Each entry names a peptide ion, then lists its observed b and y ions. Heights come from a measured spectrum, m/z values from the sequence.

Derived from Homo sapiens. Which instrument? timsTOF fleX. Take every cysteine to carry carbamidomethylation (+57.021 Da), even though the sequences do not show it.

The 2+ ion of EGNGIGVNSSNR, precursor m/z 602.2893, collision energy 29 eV
-----
376.194, 79 <y3>
471.220, 100 <b5>
577.269, 88 <y5>
676.337, 61 <y6>
733.359, 67 <y7>
741.353, 70 <b8>
828.385, 96 <b9>
846.443, 62 <y8>
1029.460, 71 <b11>
-----

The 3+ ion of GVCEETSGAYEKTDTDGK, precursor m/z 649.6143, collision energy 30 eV
-----
204.134, 11 <y2>
317.128, 18 <b3>
319.161, 3 <y3>
382.693, 6 <y7++>
420.209, 6 <y4>
446.170, 11 <b4>
447.214, 4 <y8++>
528.746, 11 <y9++>
535.236, 2 <y5>
564.264, 8 <y10++>
575.213, 4 <b5>
592.775, 15 <y11++>
636.284, 13 <y6>
636.291, 15 <y12++>
656.280, 3 <b12++>
676.261, 6 <b6>
686.815, 34 <y13++>
706.804, 5 <b13++>
751.336, 54 <y14++>
763.293, 3 <b7>
764.317, 4 <b14++>
764.378, 9 <y7>
814.841, 3 <b15++>
815.858, 48 <y15++>
872.354, 3 <b16++>
891.351, 2 <b9>
893.421, 8 <y8>
895.873, 100 <y16++>
900.865, 3 <b17++>
1054.415, 3 <b10>
1056.484, 8 <y9>
1127.521, 4 <y10>
1183.457, 2 <b11>
1184.543, 3 <y11>
1271.575, 3 <y12>
1372.623, 4 <y13>
1501.665, 1 <y14>
-----

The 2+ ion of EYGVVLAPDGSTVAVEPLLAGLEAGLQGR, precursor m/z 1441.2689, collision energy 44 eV
-----
360.199, 100 <y3>
601.342, 50 <y6>
730.384, 86 <y7>
732.393, 61 <b7>
1359.679, 10 <b14>
1423.790, 10 <y14>
-----

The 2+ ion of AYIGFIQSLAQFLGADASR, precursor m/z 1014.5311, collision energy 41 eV
-----
405.213, 51 <b4>
448.215, 46 <y4>
519.252, 45 <y5>
552.282, 31 <b5>
576.274, 100 <y6>
665.366, 48 <b6>
689.358, 24 <y7>
793.424, 33 <b7>
836.426, 46 <y8>
880.456, 49 <b8>
964.485, 54 <y9>
993.540, 6 <b9>
1035.522, 34 <y10>
1064.578, 36 <b10>
1148.606, 36 <y11>
1192.636, 48 <b11>
1235.638, 23 <y12>
1363.696, 15 <y13>
1509.810, 21 <b14>
1680.870, 26 <y16>
-----

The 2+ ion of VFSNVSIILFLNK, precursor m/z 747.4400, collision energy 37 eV
-----
247.144, 58 <b2>
261.156, 54 <y2>
374.240, 78 <y3>
448.219, 67 <b4>
521.308, 59 <y4>
547.287, 100 <b5>
634.320, 45 <b6>
634.392, 49 <y5>
747.476, 62 <y6>
860.488, 34 <b8>
860.560, 55 <y7>
947.592, 45 <y8>
1160.704, 27 <y10>
1247.736, 41 <y11>
1394.804, 40 <y12>
-----